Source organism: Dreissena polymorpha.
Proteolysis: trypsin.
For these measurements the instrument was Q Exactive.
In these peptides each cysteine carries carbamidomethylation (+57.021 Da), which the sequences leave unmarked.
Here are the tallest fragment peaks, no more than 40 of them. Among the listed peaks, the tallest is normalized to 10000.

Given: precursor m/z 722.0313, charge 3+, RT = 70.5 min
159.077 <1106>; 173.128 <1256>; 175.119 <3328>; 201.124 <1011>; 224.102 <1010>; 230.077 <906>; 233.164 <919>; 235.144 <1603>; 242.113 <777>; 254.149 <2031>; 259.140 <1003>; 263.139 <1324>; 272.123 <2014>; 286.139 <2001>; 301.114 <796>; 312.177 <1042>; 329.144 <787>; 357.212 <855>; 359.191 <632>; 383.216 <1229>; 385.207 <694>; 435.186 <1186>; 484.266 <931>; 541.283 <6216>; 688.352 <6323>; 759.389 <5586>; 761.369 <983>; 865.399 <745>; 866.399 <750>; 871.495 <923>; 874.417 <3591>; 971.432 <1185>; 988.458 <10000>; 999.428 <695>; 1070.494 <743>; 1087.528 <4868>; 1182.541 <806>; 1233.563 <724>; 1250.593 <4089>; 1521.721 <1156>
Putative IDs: no peptide assigned